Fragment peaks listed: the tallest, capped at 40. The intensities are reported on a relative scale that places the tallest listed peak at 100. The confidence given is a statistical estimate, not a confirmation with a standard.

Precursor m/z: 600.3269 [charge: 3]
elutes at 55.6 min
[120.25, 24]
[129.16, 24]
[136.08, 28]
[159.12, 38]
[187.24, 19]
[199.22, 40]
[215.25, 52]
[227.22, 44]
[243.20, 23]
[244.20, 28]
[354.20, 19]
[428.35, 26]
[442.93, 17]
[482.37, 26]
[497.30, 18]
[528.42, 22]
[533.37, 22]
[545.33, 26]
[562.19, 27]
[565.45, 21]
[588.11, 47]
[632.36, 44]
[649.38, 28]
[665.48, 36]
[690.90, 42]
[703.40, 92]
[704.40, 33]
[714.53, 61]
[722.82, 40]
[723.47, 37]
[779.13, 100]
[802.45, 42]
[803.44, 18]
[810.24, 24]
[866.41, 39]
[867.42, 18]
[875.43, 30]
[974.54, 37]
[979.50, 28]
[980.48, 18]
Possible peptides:
#1 ELEVERQIVASQLER (prob. 99%)
Mods: none
Monoisotopic mass: 1797.9585 Da
Precursor error: +0.2 ppm
Cleavages seen: 7 of 14
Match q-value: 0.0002
Order not fixed by the main ion series: E1-L2, V4-Q7, Q12-R15
Explained peaks: 215.25 (a2); 243.20 (b2); 354.20 (b3-H2O); 442.93 (b7^2); 528.42 (y4-NH3); 545.33 (y4); 632.36 (y5); 703.40 (y6); 704.40 (y6 M+1); 714.53 (y12^2); 779.13 (y13^2); 802.45 (y7); 803.44 (y7 M+1); 979.50 (b8-H2O); 980.48 (b8-H2O M+1)

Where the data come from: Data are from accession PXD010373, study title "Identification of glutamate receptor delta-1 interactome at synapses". The sample was prepared from Mus musculus. Digestion protease: trypsin. Fragmentation: HCD; instrument: Orbitrap Fusion Lumos. Fragments were measured at unit resolution, so match them within 0.5 m/z.